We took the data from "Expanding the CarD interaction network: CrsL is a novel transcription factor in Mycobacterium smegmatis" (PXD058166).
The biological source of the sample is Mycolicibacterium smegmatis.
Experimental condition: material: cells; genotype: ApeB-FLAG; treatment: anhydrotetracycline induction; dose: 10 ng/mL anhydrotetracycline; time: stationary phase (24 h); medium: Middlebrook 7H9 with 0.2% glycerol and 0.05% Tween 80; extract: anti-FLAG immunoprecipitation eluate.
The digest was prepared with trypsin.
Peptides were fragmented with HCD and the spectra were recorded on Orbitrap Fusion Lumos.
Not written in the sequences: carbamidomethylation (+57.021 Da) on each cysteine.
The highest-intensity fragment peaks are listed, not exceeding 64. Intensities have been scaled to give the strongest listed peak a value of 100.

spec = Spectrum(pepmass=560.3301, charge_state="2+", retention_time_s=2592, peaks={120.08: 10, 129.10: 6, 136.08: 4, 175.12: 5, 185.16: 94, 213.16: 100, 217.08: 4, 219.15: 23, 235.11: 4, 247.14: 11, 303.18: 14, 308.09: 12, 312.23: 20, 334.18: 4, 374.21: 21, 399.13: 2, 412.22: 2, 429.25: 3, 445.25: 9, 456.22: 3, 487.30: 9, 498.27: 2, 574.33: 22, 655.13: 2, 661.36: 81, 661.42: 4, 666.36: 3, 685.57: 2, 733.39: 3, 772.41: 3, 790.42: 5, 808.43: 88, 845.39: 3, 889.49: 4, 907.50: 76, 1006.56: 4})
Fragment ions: b2 (213.16) | a2 (185.16) | y8 (808.43) | y7 (661.36) | y9 (907.50) | int. VF-CO (219.15) | y6 (574.33) | y4 (374.21) | b3 (312.23) | y3 (303.18) | int. VF (247.14) | imm F (120.08) | y9-H2O++ (445.25) | y5 (487.30) | y1 (175.12) | y8-H2O (790.42) | int. VFS (334.18) | y10 (1006.56) | y9-H2O (889.49) | int. FS (235.11)
Proposed sequence: LVVFSSIAGAR (99%)
Protein match: Short chain dehydrogenase (MSMEG_3879, A0QZ32) | Protein positions: 140-150 | Taxon: Mycolicibacterium smegmatis | Stretches of unproven order: G9-A10